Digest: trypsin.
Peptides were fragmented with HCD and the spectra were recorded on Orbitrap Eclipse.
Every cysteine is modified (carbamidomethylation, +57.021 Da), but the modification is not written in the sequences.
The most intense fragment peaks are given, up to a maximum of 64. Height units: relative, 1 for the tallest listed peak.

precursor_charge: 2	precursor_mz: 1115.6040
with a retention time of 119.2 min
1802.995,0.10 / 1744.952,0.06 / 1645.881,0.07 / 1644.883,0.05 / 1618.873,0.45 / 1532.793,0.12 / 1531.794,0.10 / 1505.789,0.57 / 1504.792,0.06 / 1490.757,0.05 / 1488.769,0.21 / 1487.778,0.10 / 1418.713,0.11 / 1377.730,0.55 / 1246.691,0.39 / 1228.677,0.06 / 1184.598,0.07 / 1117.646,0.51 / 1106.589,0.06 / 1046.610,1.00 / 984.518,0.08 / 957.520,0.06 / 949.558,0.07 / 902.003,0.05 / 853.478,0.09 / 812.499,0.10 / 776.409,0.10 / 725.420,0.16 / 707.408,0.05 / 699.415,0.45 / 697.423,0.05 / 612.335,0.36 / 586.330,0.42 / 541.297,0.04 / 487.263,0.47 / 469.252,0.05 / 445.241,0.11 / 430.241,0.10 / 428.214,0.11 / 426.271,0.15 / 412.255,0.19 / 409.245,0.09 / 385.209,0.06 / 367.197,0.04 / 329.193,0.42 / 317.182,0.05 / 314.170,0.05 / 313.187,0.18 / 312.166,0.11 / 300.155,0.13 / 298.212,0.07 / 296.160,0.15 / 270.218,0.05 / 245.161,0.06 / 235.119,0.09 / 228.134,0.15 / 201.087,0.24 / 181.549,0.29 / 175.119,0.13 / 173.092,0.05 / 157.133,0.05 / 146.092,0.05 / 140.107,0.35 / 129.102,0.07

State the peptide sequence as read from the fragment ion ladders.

Precursor at m/z 1115.6040 and 2+, hence neutral mass 2229.193 Da.

y series, reading in from the C-terminus, initial value water plus a proton (19.018):
y1 175.119: +156.101 = R
y3 329.193: +154.074 = maybe G + P; order not shown
y4 430.241: +101.048 = T
y5 487.263: +57.022 = G
y6 586.330: +99.067 = V
y7 699.415: +113.085 = L/I
y8 812.499: +113.084 = L/I
y9 949.558: +137.059 = H
y10 1046.610: +97.052 = P
y11 1117.646: +71.036 = A
y12 1246.691: +129.045 = E
y13 1377.730: +131.039 = M
y14 1505.789: +128.059 = Q
y15 1618.873: +113.084 = L/I
y? 1802.995: +184.122 = maybe A + L/I; order not shown
Difference between MH+ and the last y ion: 427.21 = an unresolved gap

Stepping through the b ions from the N-terminus, beginning from a proton (1.007):
b2 201.087: +200.080 = maybe A + E; order not shown
b3 300.155: +99.068 = V
b4 428.214: +128.059 = Q
b? 612.335: +184.121 = maybe A + L/I; order not shown
b? 725.420: +113.085 = L/I
b? 853.478: +128.058 = Q
b? 984.518: +131.040 = M
b? 1184.598: +200.080 = maybe A + E; order not shown
b? 1418.713: +234.115 = maybe A + Y, or F + S, or H + P; order not shown
b? 1531.794: +113.081 = L/I
b? 1644.883: +113.089 = L/I

Result: [200.080]VQ[184.121]LQMEAPHLLVGT[154.074]R, incomplete where a mass is shown. Any L could be I.

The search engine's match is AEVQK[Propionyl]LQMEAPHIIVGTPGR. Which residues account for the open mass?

AE accounts for the 200.080 gap (calc. 200.080).
K[Propionyl] accounts for the 184.121 gap (calc. 184.121).
PG accounts for the 154.074 gap (calc. 154.074).
Peptide mass: 2229.194 Da (calculated).

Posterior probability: 0.90
Fragment assignments:
- 1046.610: y10
- 1505.789: y14
- 1377.730: y13
- 1117.646: y11
- 487.263: y5
- 1618.873: y15
- 699.415: y7
- 586.330: y6
- 329.193: y3
- 1246.691: y12
- 612.335: b5
- 201.087: b2
- 1488.769: y14-NH3
- 412.255: int. VQK[Propionyl]
- 313.187: int. QK[Propionyl]
- 725.420: b6
- 228.134: int. VQ
- 426.271: int. QK[Propionyl]L
- 300.155: b3
- 175.119: y1
- 1532.793: b13+i
- 428.214: b4
- 312.166: y3-NH3
- 1418.713: b12
- 1531.794: b13
- 1487.778: y14-H2O
- 430.241: y4
- 812.499: y8
- 1802.995: y16
- 235.119: int. PH
- 853.478: b7
- 984.518: b8
- 1645.881: b14+i
- 298.212: int. K[Propionyl]L
- 1184.598: b10
- 949.558: y9
- 1228.677: y12-H2O
- 957.520: y17-NH3^2
- 1106.589: precursor-H2O^2
- 1644.883: b14
- 469.252: y5-H2O
- 270.218: int. K[Propionyl]L-CO
- 173.092: a2
- 697.423: a6
- 902.003: y16^2
- 707.408: b6-H2O
- 541.297: int. EVQK[Propionyl]